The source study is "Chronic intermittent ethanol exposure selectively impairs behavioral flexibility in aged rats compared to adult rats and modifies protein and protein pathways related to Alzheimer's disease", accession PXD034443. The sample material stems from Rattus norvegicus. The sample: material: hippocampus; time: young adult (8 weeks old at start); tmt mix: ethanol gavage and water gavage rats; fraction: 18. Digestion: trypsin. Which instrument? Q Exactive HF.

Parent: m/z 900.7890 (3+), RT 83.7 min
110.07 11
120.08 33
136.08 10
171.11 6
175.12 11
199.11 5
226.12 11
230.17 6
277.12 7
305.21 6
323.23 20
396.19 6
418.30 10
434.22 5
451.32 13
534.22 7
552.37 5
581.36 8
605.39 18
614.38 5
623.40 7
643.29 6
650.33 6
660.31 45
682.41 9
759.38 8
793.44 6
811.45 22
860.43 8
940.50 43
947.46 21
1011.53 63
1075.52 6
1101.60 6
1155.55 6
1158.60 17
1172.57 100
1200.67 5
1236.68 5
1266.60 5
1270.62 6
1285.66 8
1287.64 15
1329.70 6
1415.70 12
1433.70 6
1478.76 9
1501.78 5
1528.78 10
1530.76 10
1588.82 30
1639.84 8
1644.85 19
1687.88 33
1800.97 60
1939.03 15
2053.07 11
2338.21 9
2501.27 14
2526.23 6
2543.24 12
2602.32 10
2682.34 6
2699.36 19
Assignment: [+304.2071]-LYTEEAFEQLPQSTVPEMQR (99%)
Modifications: a TMTpro tag on the N-terminus
Calculated mass: 2699.3437 Da
Mass error: +0.5 ppm
Share of listed intensity explained: 55%
Cleavages seen: 17 of 19
Protein: Probable ATP-dependent RNA helicase DHX35 (Dhx35, A0A0G2JTM6)
Observed mass: 2699.345 Da
Residues the ladder does not order: P16-E17, M18-Q19
Annotated peaks: 120.08 -> Imm-F; 136.08 -> Imm-Y; 175.12 -> y1; 226.12 -> int PQ; 277.12 -> int FE; 305.21 -> intact tag; 418.30 -> b1; 434.22 -> y3; 581.36 -> b2; 643.29 -> y5-NH3; 660.31 -> y5; 682.41 -> b3; 759.38 -> y6; 793.44 -> b4-H2O; 811.45 -> b4; 860.43 -> y7; 940.50 -> b5; 947.46 -> y8; 1011.53 -> b6; 1075.52 -> y9; 1155.55 -> y10-NH3; 1158.60 -> b7; 1172.57 -> y10; 1285.66 -> y11; 1287.64 -> b8; 1415.70 -> b9; 1528.78 -> b10; 2526.23 -> b19